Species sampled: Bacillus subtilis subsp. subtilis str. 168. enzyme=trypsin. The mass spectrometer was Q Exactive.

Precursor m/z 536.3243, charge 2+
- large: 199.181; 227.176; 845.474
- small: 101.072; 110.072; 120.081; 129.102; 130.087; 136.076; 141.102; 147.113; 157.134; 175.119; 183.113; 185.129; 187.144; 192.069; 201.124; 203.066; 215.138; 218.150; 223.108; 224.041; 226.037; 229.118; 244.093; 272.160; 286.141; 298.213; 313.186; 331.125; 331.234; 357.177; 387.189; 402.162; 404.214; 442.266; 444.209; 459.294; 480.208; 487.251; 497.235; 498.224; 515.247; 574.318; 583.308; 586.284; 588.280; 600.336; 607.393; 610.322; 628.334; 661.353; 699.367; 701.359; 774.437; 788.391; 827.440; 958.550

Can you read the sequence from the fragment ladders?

The 2+ precursor ion, m/z 536.3243, has neutral mass 1070.634 Da.

Start at 19.018 (water plus a proton) and follow the y series from the C-terminus:
y1 147.113: +128.095 = K
y2 218.150: +71.037 = A
y3 331.234: +113.084 = L/I
y4 459.294: +128.060 = Q
y5 574.318: +115.024 = D
y6 661.353: +87.035 = S
y7 774.437: +113.084 = L/I
y8 845.474: +71.037 = A
y9 958.550: +113.076 = L/I
End of the y ladder to MH+: 113.09 = L/I

b series (read from the N-terminus; start 1.007, a proton):
b2 227.176: +226.169 = perhaps L/I + L/I
b3 298.213: +71.037 = A

With a calculated mass of 1070.634 Da, LIALSDQLAK is the matched peptide. These steps cannot tell L from I.

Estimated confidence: confident, 99%
Peak annotations:
199.181 → a2
845.474 → y8
227.176 → b2
201.124 → y2-NH3
661.353 → y6
298.213 → b3
774.437 → y7
157.134 → int. IA-CO
185.129 → int. IA
331.125 → int. SDQ
331.234 → y3
459.294 → y4
444.209 → int. LSDQ
218.150 → y2
147.113 → y1
958.550 → y9
129.102 → y1-H2O
574.318 → y5
130.087 → y1-NH3
101.072 → imm. Q
442.266 → y4-NH3
244.093 → int. DQ
203.066 → int. SD
357.177 → int. DQL
272.160 → int. ALS
387.189 → int. ALSD
313.186 → int. QLA